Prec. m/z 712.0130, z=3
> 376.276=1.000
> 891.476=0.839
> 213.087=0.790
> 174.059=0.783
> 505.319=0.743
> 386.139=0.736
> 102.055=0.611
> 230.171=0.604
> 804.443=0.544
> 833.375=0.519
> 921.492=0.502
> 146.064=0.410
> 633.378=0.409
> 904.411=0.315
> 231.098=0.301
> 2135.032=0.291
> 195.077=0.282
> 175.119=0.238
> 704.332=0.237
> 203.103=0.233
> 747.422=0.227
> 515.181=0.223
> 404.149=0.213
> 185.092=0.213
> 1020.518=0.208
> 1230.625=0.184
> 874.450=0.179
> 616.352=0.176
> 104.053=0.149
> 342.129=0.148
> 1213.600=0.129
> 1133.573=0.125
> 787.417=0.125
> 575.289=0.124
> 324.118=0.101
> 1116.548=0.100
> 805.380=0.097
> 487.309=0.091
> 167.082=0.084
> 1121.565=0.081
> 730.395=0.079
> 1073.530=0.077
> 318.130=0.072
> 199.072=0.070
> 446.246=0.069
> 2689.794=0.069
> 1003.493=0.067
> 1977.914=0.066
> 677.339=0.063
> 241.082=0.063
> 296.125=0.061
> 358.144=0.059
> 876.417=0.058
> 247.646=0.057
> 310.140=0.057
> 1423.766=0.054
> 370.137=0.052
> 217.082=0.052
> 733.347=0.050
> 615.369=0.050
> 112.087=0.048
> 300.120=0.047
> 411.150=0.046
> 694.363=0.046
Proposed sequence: (tmt)-SEEEEAPPDGAVAEYRR (99%)
Modified residues: a TMT 6/10/11-plex tag on the N-terminus
Molecular formula: C87[13C]4H141N24[15N]O34
Share of listed intensity explained: 28%
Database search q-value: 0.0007
Protein: Spliceosome-associated protein CWC27 homolog (CWC27, Q6UX04)
Protein positions: 346-362
Neutral mass: 2133.017 Da
Residues whose order the peaks leave open: S1-E2, P8-D9, G10-V12, A13-E14, Y15-R16
Labelled peaks:
ion	m/z
y1	175.119
y3^2	247.646
y5	694.363
y8	921.492
y10	1133.573
y11	1230.625
b2	446.246
b3	575.289
b4	704.332
b5	833.375
b6	904.411
y5-17	677.339
y10-17	1116.548
y11-17	1213.600
a5	805.380
a6	876.417
imm E	102.055
imm R-17	112.087
cleaved tag	230.171

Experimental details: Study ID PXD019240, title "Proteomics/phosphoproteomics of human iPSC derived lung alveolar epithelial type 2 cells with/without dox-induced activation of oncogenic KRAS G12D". Organism: Homo sapiens. Recorded for this sample: strain: iPSC line with NKX2-1 GFP and SFTPC tdTomato reporters; material: iPSC-derived alveolar epithelial type 2 cells; genotype: doxycycline-inducible KRAS G12D in AAVS1; extract: whole proteome; tmt mix: doxycycline vs vehicle. Protein digestion was performed with trypsin. Mass spectrometer used: Q Exactive HF-X. These are deconvoluted peaks, so an ion of higher charge, the precursor included, can appear at its 1+ m/z.